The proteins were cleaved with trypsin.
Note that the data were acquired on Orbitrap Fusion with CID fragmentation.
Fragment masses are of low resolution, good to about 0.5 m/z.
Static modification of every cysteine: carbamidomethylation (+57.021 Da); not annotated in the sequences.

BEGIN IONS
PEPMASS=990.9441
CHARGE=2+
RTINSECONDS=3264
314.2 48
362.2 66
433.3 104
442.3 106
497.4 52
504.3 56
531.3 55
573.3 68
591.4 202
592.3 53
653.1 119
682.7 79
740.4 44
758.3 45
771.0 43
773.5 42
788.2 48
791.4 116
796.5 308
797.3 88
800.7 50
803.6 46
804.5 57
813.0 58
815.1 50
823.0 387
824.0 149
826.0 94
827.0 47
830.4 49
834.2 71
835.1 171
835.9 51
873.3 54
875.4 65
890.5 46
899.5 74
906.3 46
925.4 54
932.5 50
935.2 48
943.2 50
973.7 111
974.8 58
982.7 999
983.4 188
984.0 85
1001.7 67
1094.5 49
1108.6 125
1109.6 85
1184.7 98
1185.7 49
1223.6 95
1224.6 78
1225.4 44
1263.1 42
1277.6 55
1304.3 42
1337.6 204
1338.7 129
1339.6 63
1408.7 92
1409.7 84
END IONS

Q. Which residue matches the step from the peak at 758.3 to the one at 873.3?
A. It works out to 115.0, which fits aspartate (D) (residue mass 115.0).

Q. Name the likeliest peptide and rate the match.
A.
1) LAEQMANDSDDSISAATNK - 0.99

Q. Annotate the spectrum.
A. 314.2: b3, 362.2: y3, 433.3: y4, 442.3: b4, 504.3: y5, 591.4: y6, 592.3: y6 M+1, 740.4: b7-18, 758.3: b7, 773.5: y8-18, 791.4: y8, 873.3: b8, 932.5: a9, 1108.6: y11, 1109.6: y11 M+1, 1223.6: y12, 1224.6: y12 M+1, 1277.6: b12, 1337.6: y13, 1338.7: y13 M+1, 1408.7: y14, 1409.7: y14 M+1